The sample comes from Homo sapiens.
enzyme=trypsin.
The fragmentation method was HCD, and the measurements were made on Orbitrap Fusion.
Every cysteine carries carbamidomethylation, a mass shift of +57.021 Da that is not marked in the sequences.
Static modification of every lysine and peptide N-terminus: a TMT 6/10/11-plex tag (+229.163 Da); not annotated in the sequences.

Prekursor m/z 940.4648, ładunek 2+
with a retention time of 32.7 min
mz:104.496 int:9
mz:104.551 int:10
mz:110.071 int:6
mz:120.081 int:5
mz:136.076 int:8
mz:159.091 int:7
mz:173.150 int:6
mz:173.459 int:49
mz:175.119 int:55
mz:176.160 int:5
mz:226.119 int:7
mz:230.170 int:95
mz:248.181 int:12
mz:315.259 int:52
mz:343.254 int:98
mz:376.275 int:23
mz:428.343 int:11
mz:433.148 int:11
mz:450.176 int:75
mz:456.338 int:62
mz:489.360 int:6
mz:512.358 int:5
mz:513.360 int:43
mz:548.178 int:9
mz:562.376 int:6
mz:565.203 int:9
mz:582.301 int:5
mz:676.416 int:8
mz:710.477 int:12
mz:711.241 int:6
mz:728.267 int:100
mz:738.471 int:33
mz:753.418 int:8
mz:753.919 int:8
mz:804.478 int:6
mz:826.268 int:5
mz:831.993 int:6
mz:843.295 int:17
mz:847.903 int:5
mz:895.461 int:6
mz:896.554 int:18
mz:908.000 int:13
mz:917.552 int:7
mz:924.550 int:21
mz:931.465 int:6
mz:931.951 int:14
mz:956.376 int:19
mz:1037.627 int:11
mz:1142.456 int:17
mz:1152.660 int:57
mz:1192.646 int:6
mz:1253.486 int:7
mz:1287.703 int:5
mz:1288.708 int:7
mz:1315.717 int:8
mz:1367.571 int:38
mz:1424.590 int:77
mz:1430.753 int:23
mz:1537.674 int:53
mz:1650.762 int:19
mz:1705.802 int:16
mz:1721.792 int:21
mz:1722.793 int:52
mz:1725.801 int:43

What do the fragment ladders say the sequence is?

The uncharged mass of the precursor at m/z 940.4648 (2+) is 1878.915 Da.

y ladder, starting at 19.018 for water plus a proton, read from the C-terminus:
y1 175.119: +156.101 = R
y3 450.176: +275.057 = a gap that fits C(+57.02) + D (order open)
y4 565.203: +115.027 = D
y5 728.267: +163.064 = Y
y6 843.295: +115.028 = D
y7 956.376: +113.081 = L/I
y8 1142.456: +186.080 = W
y10 1367.571: +225.115 = a gap that fits P + Q (order open)
y11 1424.590: +57.019 = G
y12 1537.674: +113.084 = L/I
Going from the last y ion to the whole peptide (MH+): 342.25 = L/I with the terminal +229.16

Reading the b ions from the N-terminus, with a proton (1.007) as the start:
b1 343.254: +342.247 = L/I with the terminal +229.16
b2 456.338: +113.084 = L/I
b3 513.360: +57.022 = G
b5 738.471: +225.111 = a gap that fits P + Q (order open)
b6 924.550: +186.079 = W
b7 1037.627: +113.077 = L/I
b8 1152.660: +115.033 = D
b9 1315.717: +163.057 = Y
b10 1430.753: +115.036 = D
b12 1705.802: +275.049 = a gap that fits C(+57.02) + D (order open)
(MH+ - H2O) less the final b ion: 156.11 = R

What the steps support is LLG[225.111 Da]WLDYD[275.049 Da]R; they leave the rest open. L is written for L/I.

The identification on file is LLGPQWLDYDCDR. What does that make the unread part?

Gap 225.111 -> PQ (225.111)
Gap 275.049 -> C[Carbamidomethyl]D (275.058)
Whole peptide: calculated 1878.914 Da, measured 1878.915.

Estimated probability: 0.99
Peak assignments: 175.12 -> y1, 450.18 -> y3, 565.20 -> y4, 728.27 -> y5, 843.30 -> y6, 956.38 -> y7, 1142.46 -> y8, 1367.57 -> y10, 1424.59 -> y11, 1537.67 -> y12, 343.25 -> b1, 456.34 -> b2, 513.36 -> b3, 738.47 -> b5, 924.55 -> b6, 1037.63 -> b7, 1152.66 -> b8, 1315.72 -> b9, 1430.75 -> b10, 1705.80 -> b12, 433.15 -> y3-NH3, 548.18 -> y4-NH3, 711.24 -> y5-NH3, 826.27 -> y6-NH3, 1253.49 -> y9-NH3, 315.26 -> a1, 428.34 -> a2, 710.48 -> a5, 896.55 -> a6, 931.47 -> precursor-H2O++, 931.95 -> precursor-NH3++, 226.12 -> internal-PQ, 136.08 -> imm(Y), 159.09 -> imm(W), 230.17 -> intact tag